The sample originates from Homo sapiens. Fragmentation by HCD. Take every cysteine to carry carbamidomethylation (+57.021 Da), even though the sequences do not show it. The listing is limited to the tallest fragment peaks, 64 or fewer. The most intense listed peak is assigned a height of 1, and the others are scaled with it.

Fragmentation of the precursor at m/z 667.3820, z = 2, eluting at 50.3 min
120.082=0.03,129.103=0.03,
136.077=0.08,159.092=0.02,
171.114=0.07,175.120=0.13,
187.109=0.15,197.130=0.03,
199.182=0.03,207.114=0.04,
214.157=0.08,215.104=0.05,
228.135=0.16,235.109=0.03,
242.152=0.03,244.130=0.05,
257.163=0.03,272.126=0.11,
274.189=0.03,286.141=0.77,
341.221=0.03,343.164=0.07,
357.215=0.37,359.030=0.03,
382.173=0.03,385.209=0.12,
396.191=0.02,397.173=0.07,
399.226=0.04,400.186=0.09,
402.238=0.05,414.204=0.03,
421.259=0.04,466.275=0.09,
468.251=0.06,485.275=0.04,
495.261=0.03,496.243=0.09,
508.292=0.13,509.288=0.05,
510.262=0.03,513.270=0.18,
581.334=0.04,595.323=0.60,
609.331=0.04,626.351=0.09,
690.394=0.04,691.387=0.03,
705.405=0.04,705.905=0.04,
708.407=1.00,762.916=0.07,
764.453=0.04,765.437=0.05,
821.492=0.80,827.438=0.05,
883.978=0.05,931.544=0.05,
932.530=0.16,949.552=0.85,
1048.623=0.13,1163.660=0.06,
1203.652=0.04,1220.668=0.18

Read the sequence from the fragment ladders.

Precursor: m/z 667.3820; charge: 2+; neutral mass: 1332.749 Da.

Starting from water plus a proton (19.018), the y series reads from the C-terminus:
y1 175.120: +156.102 = R
y2 274.189: +99.069 = V
y3 421.259: +147.070 = F
y4 508.292: +87.033 = S
y5 595.323: +87.031 = S
y6 708.407: +113.084 = L/I
y7 821.492: +113.085 = L/I
y8 949.552: +128.060 = Q
y9 1048.623: +99.071 = V
y11 1220.668: +172.045 = maybe D + G; order not shown
Mass difference, last y ion to MH+: 113.09 = L/I

From a start of one proton (1.007), the b ions read from the N-terminal end:
b2 171.114: +170.107 = maybe A + V, or G + L/I; order not shown
b3 286.141: +115.027 = D
b4 385.209: +99.068 = V
b5 513.270: +128.061 = Q
b6 626.351: +113.081 = L/I

The complement of y 1220.668 lies 57.02 from b 171.114: G

The matching peptide is IGDVQILSSFVR; 1332.740 Da is its calculated mass. Caveat: nothing in these steps tells L from I.

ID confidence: 0.99
Annotation: [(175.120, "y1"), (274.189, "y2"), (421.259, "y3"), (508.292, "y4"), (595.323, "y5"), (708.407, "y6"), (821.492, "y7"), (949.552, "y8"), (1048.623, "y9"), (1220.668, "y11"), (171.114, "b2"), (286.141, "b3"), (385.209, "b4"), (513.270, "b5"), (626.351, "b6"), (257.163, "y2-NH3"), (690.394, "y6-H2O"), (691.387, "y6-NH3"), (931.544, "y8-H2O"), (932.530, "y8-NH3"), (466.275, "y8-H2O²⁺"), (1203.652, "y11-NH3"), (495.261, "b5-H2O"), (496.243, "b5-NH3"), (609.331, "b6-NH3"), (357.215, "a4"), (485.275, "a5"), (187.109, "int. DV-CO"), (207.114, "int. SF-CO"), (214.157, "int. QI-CO"), (215.104, "int. DV"), (228.135, "int. VQ"), (235.109, "int. SF"), (242.152, "int. QI"), (272.126, "int. GDV"), (341.221, "int. VQI"), (343.164, "int. DVQ"), (400.186, "int. GDVQ"), (120.082, "immonium F")]